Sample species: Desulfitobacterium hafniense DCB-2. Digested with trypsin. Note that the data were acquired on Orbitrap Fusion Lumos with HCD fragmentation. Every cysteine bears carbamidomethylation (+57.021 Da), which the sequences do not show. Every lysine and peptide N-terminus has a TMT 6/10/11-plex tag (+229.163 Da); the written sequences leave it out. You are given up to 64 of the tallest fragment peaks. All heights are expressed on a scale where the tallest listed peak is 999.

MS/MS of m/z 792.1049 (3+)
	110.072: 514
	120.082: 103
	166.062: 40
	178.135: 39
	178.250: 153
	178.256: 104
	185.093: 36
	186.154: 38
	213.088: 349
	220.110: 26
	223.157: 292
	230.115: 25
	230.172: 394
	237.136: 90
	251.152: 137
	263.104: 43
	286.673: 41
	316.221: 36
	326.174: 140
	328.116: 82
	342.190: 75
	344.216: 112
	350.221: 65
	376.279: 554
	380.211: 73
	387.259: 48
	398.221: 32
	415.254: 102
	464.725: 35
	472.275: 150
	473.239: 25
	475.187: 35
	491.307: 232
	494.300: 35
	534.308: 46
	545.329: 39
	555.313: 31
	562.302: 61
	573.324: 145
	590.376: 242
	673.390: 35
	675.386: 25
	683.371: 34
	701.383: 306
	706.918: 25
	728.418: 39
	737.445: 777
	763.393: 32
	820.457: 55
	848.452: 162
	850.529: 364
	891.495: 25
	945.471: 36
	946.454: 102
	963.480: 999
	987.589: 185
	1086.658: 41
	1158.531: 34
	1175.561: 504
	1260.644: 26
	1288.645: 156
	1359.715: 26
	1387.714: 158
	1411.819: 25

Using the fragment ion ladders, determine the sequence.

The precursor sits at m/z 792.1049 with charge 3+, so the neutral mass is 2373.293 Da.

y series from the C-terminal end, starting value H2O + H+ (19.018):
y1 376.279: +357.261 = K(+229.16)
y2 491.307: +115.028 = D
y3 590.376: +99.069 = V
y4 737.445: +147.069 = F
y5 850.529: +113.084 = L/I
y6 987.589: +137.060 = H
y7 1086.658: +99.069 = V
y? 1411.819: +325.161 = an unassigned stretch
Last y -> MH+ (whole peptide): 962.48 = an unassigned stretch

From a start of one proton (1.007), the b ions read from the N-terminal end:
b1 344.216: +343.209 = N with the terminal +229.16
b2 415.254: +71.038 = A
b3 472.275: +57.021 = G
b4 573.324: +101.049 = T
b5 701.383: +128.059 = Q
b6 848.452: +147.069 = F
b7 963.480: +115.028 = D
b9 1175.561: +212.081 = a gap, perhaps D + P
b10 1288.645: +113.084 = L/I
b11 1387.714: +99.069 = V

From these steps alone: NAGTQFD<gap 212.081>LVHLFVDK. Any L could be I.

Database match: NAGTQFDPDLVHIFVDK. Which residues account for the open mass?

212.081 = PD (calculated 212.080)
Whole peptide: calculated 2373.273 Da, measured 2373.293.

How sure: confident
What each peak is: y1 at 376.28, y2 at 491.31, y3 at 590.38, y4 at 737.45, y5 at 850.53, y6 at 987.59, y6^2 at 494.30, y7 at 1086.66, y10 at 1411.82, b1 at 344.22, b2 at 415.25, b3 at 472.28, b4 at 573.32, b5 at 701.38, b6 at 848.45, b7 at 963.48, b9 at 1175.56, b10 at 1288.65, b11 at 1387.71, b4-H2O at 555.31, b5-H2O at 683.37, b7-H2O at 945.47, b7-NH3 at 946.45, b9-NH3 at 1158.53, a1 at 316.22, a2 at 387.26, a4 at 545.33, a5 at 673.39, a6 at 820.46, a10 at 1260.64, a11 at 1359.72, int DP-CO at 185.09, int DP at 213.09, int HI-CO at 223.16, int TQ at 230.12, int VH at 237.14, int HI at 251.15, int FD at 263.10, int PDL at 326.17, int DPD at 328.12, int LVH at 350.22, int HIF at 398.22, int FDPD at 475.19, int PDLVH at 562.30, int PDLVHI at 675.39, H immonium at 110.07, F immonium at 120.08, whole tag at 230.17